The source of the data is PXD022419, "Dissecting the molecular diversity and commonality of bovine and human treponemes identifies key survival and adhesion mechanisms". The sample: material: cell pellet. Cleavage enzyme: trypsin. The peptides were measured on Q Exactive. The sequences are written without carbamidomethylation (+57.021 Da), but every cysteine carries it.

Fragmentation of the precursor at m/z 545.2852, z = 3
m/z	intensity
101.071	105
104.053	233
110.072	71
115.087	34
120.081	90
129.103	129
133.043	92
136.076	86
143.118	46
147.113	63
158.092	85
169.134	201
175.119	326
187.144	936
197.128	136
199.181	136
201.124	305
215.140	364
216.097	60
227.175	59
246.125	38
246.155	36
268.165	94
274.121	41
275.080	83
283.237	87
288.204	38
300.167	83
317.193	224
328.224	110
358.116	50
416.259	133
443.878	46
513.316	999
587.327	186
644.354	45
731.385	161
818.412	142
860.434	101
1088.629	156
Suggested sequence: TIIICNTSSMPVAAR
P(correct): 99%
Modifications: only the fixed ones | Elemental formula: C68H120N20O22S2 | Cleavages seen: 10 of 14 | From protein: V-type ATP synthase alpha chain (atpA, A0A0B7GVM1) | Measured neutral mass: 1632.834 Da | Order not shown by the fragments: T1-I2, I4-T7
Ions assigned:
101.071	105	?
104.053	233	immonium M
110.072	71	?
115.087	34	?
120.081	90	?
129.103	129	?
133.043	92	immonium C(cam)
136.076	86	?
143.118	46	?
147.113	63	?
158.092	85	y1-NH3
169.134	201	?
175.119	326	y1
187.144	936	a2
197.128	136	b2-H2O
199.181	136	II-CO internal
201.124	305	?
215.140	364	b2
216.097	60	NT internal
227.175	59	II internal
246.125	38	IC-CO internal
246.155	36	y2
268.165	94	PVA internal
274.121	41	IC internal
275.080	83	CN internal
283.237	87	?
288.204	38	?
300.167	83	y3-NH3
317.193	224	y3
328.224	110	b3
358.116	50	?
416.259	133	y4
443.878	46	?
513.316	999	y5
587.327	186	?
644.354	45	y6
731.385	161	y7
818.412	142	y8
860.434	101	?
1088.629	156	?